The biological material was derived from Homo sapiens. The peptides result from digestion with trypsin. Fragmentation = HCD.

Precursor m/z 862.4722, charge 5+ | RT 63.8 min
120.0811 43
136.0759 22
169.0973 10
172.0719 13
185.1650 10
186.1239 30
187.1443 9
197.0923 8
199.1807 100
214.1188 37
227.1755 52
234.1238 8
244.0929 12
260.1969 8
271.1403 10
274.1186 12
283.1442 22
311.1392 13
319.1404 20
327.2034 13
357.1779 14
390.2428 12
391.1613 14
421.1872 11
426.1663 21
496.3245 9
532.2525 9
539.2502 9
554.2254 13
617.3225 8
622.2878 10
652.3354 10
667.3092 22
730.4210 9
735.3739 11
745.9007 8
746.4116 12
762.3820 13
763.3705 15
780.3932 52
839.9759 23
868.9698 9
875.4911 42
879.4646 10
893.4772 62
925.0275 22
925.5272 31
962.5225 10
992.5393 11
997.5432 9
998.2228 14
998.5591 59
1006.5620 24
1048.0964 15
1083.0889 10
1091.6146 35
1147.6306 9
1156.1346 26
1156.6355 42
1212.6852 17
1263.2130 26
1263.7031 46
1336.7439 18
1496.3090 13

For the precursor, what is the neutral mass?
Computed: 4307.325 Da. Method: (m/z − 1.00728) × 5.

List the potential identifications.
{"IIYFDQILVNVGNFFTLESVFVAPRKGIYSFSFHVIK": 0.99}

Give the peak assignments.
199.1807 is a2, 893.4772 is b7, 998.5591 is y17²⁺, 227.1755 is b2, 780.3932 is b6, 120.0811 is imm F, 1156.6355 is y20²⁺ 13C, 875.4911 is y15²⁺, 214.1188 is int VN, 1091.6146 is y19²⁺, 925.5272 is y16²⁺ 13C, 186.1239 is int KG, 1156.1346 is y20²⁺, 1006.5620 is b8, 839.9759 is y14²⁺, 136.0759 is imm Y, 925.0275 is y16²⁺, 283.1442 is int YF-CO, 426.1663 is int YFD, 319.1404 is int GNF, 1336.7439 is y23²⁺, 1212.6852 is y21²⁺, 1048.0964 is y18²⁺, 763.3705 is b6-NH3, 357.1779 is int DQI, 391.1613 is int FDQ, 172.0719 is int GN, 311.1392 is int YF, 762.3820 is b6-H2O, 554.2254 is int YFDQ, 327.2034 is int LVN, 244.0929 is int DQ, 390.2428 is b3, 652.3354 is b5, 169.0973 is int AP, 271.1403 is int NVG, 1147.6306 is y20-NH3²⁺, 496.3245 is y4, 539.2502 is int IYFD, 997.5432 is y26³⁺, 730.4210 is y6, 260.1969 is y2